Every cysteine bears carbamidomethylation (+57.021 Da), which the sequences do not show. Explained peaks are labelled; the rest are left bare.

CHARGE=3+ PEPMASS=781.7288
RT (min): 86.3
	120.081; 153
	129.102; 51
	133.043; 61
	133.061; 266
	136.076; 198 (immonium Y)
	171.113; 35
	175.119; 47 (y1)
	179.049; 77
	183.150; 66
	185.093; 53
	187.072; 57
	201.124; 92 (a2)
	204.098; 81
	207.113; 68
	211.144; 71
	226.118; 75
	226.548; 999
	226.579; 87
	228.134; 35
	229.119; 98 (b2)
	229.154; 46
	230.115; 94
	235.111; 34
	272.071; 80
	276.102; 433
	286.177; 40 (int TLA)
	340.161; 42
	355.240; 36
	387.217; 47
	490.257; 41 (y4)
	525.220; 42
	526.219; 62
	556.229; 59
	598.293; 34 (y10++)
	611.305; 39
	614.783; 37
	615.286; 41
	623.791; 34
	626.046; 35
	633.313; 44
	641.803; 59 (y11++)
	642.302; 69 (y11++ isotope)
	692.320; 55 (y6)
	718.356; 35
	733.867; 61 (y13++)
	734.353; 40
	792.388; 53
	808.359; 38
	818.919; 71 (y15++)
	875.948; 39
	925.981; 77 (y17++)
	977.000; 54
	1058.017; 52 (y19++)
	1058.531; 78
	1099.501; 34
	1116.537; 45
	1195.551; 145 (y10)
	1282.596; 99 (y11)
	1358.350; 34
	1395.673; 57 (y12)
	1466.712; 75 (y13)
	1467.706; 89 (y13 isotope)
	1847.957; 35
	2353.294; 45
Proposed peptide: IDYTTLAVALSPYKDSDEVSR
Match confidence: very strong
Alternative assignments: -
Elemental formula: C103H163N25O37
Calculated monoisotopic mass: 2342.1642 Da
Error: +0.2 ppm
Share of listed intensity explained: 27%
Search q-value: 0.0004
Source protein: ABC transporter permease (CBS1_04830, A0ABX5QRX3)
Location: 201-221
Protein's organism: Fervidobacterium changbaicum
Residues whose order the peaks leave open: I1-D2, Y3-T4, T5-L6, A7-V8, P12-D15, S16-D17, E18-S20

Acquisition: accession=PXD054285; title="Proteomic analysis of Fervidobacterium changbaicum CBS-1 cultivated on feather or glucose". Species sampled: Fervidobacterium changbaicum. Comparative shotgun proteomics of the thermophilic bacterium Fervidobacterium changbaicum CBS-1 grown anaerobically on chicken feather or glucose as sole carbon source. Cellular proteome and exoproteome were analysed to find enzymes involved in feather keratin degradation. The sample: strain: CBS-1; genome: CP026721. The digesting enzyme was trypsin. MS instrument: Orbitrap Exploris 480.